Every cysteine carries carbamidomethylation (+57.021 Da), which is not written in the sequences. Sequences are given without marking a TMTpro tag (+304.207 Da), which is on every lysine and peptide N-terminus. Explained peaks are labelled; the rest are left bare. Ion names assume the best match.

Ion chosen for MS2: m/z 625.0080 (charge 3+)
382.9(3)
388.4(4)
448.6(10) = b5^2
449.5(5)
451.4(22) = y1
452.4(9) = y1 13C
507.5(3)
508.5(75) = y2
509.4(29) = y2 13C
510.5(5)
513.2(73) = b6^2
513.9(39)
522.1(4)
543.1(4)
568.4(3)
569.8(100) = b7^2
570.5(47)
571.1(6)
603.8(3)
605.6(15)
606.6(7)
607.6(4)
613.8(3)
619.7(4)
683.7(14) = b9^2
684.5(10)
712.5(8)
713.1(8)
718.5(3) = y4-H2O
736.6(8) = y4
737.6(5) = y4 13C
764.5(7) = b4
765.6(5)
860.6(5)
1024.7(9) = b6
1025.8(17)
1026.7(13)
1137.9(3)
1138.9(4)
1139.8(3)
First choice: GICEMELLDGK
Reliability: high
Calculated mass: 1871.9982 Da | Matched intensity: 61% | Protein's organism: Homo sapiens | Precursor neutral mass: 1872.002 Da | Stretches of unproven order: G1-E4, L8-D9

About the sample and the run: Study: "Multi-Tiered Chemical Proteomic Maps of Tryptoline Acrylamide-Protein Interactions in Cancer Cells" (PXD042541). Organism(s): Homo sapiens. Sample details: strain: Ramos; material: cells. Proteolytic enzyme: trypsin. The method of fragmentation was CID. Fragment masses are of low resolution, good to about 0.5 m/z.